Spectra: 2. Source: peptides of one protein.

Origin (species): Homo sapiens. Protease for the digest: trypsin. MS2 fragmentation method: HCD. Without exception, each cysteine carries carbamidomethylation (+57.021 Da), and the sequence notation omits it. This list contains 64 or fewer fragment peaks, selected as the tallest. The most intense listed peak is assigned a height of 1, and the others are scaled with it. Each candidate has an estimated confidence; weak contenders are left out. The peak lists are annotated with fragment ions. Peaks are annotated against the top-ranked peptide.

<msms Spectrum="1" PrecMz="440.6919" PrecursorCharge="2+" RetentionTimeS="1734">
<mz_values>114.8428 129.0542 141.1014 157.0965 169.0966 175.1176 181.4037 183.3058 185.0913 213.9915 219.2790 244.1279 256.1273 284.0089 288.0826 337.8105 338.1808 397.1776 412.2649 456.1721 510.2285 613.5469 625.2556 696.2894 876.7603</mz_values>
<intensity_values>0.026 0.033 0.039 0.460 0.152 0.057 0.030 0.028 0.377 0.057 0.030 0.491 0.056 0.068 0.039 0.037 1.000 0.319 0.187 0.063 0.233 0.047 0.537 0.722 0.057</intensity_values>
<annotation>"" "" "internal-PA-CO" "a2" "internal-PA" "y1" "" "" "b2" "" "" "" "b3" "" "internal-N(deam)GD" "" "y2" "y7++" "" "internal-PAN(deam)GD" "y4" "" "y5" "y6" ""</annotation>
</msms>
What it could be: {"SPAN(deam)GDYR": 0.99}

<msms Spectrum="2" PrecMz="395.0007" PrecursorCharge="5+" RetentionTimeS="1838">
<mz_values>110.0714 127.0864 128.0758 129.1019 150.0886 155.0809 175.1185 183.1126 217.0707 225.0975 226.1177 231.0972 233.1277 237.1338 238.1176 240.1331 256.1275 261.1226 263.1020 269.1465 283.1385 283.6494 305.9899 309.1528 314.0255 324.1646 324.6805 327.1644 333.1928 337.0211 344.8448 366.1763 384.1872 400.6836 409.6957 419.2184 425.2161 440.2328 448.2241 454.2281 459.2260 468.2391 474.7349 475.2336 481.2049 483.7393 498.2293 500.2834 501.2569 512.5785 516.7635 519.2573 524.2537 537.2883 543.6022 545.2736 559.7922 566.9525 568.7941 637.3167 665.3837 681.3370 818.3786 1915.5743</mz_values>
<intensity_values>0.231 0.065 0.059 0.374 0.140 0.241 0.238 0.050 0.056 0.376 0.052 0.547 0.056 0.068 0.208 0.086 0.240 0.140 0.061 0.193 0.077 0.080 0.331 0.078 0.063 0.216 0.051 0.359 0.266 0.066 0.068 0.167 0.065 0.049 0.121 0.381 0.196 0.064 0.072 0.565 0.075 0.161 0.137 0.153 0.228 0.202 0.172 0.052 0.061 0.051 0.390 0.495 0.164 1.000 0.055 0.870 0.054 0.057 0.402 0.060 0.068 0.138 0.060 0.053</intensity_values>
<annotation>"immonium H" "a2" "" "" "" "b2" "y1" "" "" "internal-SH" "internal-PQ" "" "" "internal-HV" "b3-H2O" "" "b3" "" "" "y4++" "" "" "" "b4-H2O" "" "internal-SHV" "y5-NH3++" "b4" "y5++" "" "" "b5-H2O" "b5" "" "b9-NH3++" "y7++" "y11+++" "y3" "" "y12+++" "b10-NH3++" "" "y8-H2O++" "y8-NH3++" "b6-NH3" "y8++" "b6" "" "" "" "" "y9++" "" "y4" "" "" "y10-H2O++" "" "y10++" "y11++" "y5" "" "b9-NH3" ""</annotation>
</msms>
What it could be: {"PGTAGNISHVAEGDKPQHR": 0.99}

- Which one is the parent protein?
  Transmembrane protein 108 (TMEM108, Q6UXF1).

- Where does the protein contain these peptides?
  PGTAGNISHVAEGDKPQHR (441-459), SPANGDYR (543-550).

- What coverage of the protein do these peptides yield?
  Of the 575 residues in the protein, the peptides cover 27, or 5%.